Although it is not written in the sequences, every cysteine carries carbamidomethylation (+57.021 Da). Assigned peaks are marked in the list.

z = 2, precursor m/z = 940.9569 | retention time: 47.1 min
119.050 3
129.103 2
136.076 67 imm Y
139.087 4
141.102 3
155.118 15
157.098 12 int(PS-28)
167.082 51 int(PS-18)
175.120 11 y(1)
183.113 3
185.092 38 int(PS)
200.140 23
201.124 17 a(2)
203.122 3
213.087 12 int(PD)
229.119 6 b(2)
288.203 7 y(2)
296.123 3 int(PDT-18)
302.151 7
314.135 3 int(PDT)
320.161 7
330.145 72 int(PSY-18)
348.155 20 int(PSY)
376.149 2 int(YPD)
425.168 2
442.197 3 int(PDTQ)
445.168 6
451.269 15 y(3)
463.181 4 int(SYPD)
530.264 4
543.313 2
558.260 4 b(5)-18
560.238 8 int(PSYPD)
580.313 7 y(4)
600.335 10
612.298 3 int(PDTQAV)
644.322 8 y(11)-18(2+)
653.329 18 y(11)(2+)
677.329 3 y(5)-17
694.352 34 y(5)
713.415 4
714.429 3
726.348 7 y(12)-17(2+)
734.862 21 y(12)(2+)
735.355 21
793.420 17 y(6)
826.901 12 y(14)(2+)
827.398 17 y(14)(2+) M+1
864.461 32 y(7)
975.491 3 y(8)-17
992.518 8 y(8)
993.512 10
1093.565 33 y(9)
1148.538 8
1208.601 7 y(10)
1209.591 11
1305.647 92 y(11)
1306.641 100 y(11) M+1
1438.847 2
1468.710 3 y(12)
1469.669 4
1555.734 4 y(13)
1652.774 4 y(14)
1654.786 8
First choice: N[Deamidated]IPSYPDTQAVNEYLR, confident, 99%
PTMs: deamidation on N1; Mass error: +2.1 ppm; Matched intensity: 83%; Neutral mass: 1879.899 Da; Order taken from the database: N1-I2

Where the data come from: This sample is of Homo sapiens origin. Digestion: trypsin. The fragmentation method was HCD.